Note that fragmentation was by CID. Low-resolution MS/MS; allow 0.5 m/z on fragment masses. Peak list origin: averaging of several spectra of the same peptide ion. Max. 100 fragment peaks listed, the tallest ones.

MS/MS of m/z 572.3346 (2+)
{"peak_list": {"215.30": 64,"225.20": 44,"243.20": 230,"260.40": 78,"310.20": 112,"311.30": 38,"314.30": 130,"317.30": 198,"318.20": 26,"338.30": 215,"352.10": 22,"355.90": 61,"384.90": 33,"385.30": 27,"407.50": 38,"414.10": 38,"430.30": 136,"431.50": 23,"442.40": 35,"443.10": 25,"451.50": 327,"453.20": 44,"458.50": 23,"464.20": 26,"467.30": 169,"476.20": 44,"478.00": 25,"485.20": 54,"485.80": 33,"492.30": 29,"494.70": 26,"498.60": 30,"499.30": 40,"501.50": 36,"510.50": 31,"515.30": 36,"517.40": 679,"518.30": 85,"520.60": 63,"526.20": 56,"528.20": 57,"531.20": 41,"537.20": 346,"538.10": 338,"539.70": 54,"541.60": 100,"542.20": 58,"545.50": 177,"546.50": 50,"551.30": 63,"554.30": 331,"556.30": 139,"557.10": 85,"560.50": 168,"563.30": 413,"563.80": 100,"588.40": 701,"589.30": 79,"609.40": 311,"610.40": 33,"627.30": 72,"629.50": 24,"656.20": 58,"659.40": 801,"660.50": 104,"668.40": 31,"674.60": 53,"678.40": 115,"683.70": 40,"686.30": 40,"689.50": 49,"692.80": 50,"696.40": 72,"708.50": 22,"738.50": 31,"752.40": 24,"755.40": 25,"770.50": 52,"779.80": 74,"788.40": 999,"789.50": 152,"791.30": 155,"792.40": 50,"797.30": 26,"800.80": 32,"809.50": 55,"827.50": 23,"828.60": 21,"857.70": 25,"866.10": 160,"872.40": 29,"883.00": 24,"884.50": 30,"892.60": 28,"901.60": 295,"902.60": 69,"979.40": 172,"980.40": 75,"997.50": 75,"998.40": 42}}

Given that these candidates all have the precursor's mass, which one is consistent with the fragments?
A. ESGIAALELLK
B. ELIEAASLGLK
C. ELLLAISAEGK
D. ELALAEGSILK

Answer: B

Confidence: confident
Assigned peaks: 225.20 = b2-H2O, 243.20 = b2, 317.30 = y3, 338.30 = b3-H2O, 430.30 = y4, 451.50 = y9^2, 467.30 = b4-H2O, 485.20 = b4, 517.40 = y5, 518.30 = y5 M+1, 556.30 = b5, 563.30 = parent-H2O^2, 588.40 = y6, 589.30 = y6 M+1, 609.40 = b6-H2O, 610.40 = b6-H2O M+1, 627.30 = b6, 659.40 = y7, 660.50 = y7 M+1, 696.40 = b7-H2O, 770.50 = y8-H2O, 788.40 = y8, 789.50 = y8 M+1, 809.50 = b8-H2O, 827.50 = b8, 901.60 = y9, 902.60 = y9 M+1